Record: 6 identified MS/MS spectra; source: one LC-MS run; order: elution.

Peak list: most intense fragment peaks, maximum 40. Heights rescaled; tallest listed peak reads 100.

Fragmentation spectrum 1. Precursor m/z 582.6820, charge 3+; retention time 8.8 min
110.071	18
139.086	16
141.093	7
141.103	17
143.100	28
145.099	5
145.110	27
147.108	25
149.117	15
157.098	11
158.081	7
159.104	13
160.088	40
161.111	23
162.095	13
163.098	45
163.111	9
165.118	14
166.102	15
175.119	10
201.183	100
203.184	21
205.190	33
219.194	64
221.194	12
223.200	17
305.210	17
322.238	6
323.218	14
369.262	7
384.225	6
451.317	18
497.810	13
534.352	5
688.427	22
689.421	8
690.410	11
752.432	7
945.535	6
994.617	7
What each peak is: {"369.262": "b1++", "451.317": "y1+", "497.810": "b4++", "534.352": "y2-CH4SO+", "688.427": "y4-CH4SO+", "752.432": "y4+", "945.535": "y7-CH4SO+", "994.617": "b4+"}
Best candidate: [iTRAQ8plex]-K[iTRAQ8plex]AADGPM[Oxidation]K[iTRAQ8plex]
Posterior probability: 90%

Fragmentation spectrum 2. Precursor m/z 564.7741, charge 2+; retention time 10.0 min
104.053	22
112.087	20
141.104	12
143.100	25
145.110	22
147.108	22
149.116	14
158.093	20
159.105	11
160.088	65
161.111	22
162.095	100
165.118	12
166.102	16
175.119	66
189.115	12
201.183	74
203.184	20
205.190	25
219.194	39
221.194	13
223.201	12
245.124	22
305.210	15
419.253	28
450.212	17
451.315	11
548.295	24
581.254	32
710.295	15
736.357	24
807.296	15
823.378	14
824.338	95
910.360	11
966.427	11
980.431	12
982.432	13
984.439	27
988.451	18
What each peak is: {"104.053": "imm M", "112.087": "imm R-NH3", "158.093": "y1-NH3+", "175.119": "y1+", "245.124": "y2-NH3+", "305.210": "tag ion", "419.253": "b1+", "450.212": "y4+", "548.295": "b2+", "581.254": "y5+", "710.295": "y6+", "736.357": "b4+"}
Best candidate: [iTRAQ8plex]-NEMGMSR
Posterior probability: 99%

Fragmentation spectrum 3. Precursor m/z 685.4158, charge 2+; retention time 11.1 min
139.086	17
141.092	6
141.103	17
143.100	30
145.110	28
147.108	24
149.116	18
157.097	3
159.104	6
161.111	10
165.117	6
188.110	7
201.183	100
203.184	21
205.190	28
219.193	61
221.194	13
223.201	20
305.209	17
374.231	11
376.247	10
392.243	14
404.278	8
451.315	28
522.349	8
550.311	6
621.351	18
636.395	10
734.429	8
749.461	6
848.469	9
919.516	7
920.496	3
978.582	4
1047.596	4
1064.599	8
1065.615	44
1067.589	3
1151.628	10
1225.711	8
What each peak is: {"305.209": "tag ion", "392.243": "b1+", "451.315": "y1+", "522.349": "y2+", "550.311": "b3+", "621.351": "b4+", "636.395": "y3+", "734.429": "b5+", "848.469": "b6+", "919.516": "b7+", "978.582": "y7+"}
Best candidate: [iTRAQ8plex]-SGTAINAK[iTRAQ8plex]
Posterior probability: 99%

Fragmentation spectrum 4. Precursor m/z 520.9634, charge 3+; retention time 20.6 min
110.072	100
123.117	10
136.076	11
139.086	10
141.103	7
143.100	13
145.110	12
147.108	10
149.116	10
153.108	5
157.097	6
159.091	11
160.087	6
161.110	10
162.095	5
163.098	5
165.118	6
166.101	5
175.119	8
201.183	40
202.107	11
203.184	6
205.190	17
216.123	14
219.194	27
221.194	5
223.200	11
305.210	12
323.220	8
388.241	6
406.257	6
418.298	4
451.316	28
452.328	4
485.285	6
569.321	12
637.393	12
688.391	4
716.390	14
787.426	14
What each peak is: {"110.072": "imm H", "136.076": "imm Y", "159.091": "imm W", "305.210": "tag ion", "406.257": "b1+", "451.316": "y1+", "569.321": "b2+", "637.393": "y2+", "688.391": "a3+", "716.390": "b3+", "787.426": "b4+"}
Best candidate: [iTRAQ8plex]-TYFAHWK[iTRAQ8plex]
Posterior probability: 99%

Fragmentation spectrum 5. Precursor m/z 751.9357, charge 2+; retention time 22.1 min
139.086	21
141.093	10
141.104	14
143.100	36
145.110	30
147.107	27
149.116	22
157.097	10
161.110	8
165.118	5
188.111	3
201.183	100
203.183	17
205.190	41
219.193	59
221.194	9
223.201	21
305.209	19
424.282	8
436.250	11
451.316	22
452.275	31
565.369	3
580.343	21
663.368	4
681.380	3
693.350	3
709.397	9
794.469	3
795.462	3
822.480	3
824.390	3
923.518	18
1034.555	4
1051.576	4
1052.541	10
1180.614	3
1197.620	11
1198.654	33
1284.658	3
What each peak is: {"305.209": "tag ion", "424.282": "a1+", "451.316": "y1+", "452.275": "b1+", "580.343": "b2+", "663.368": "b3-H2O+", "681.380": "b3+", "709.397": "y3+", "794.469": "b4+", "822.480": "y4+", "923.518": "b5+", "1034.555": "b6-H2O+", "1051.576": "y6+", "1052.541": "b6+"}
Best candidate: [iTRAQ8plex]-FQTLEEK[iTRAQ8plex]
Posterior probability: 99%

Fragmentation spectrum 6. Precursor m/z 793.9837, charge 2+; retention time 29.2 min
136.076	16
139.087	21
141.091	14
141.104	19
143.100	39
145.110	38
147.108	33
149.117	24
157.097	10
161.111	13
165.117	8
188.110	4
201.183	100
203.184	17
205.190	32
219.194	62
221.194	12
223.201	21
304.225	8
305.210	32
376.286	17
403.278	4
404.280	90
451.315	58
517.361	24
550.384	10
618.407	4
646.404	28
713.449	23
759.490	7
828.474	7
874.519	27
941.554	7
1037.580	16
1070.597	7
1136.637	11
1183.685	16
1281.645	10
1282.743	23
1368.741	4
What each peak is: {"136.076": "imm Y", "305.210": "tag ion", "376.286": "a1+", "404.280": "b1+", "451.315": "y1+", "517.361": "b2+", "550.384": "y2+", "618.407": "a3+", "646.404": "b3+", "713.449": "y3+", "759.490": "b4+", "828.474": "y4+", "874.519": "b5+", "941.554": "y5+", "1037.580": "b6+", "1070.597": "y6+", "1136.637": "b7+", "1183.685": "y7+"}
Best candidate: [iTRAQ8plex]-VLELDYVK[iTRAQ8plex]
Posterior probability: 99%

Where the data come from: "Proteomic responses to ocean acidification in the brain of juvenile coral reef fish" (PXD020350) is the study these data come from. The biological material was derived from Acanthochromis polyacanthus. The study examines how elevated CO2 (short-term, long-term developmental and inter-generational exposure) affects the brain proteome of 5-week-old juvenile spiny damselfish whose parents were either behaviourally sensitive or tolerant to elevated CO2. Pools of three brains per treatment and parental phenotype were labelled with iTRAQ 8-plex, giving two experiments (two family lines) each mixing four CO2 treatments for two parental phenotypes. Experimental condition: material: whole brain; time: juvenile, 5 weeks old; extract: protein, tryptic peptides, SCX fractionated; mixed channels: control and elevated CO2 (short-term, long-term, inter-generational) for sensitive and tolerant parental phenotypes. Enzyme used for proteolysis: trypsin. MS/MS acquired on Q Exactive HF.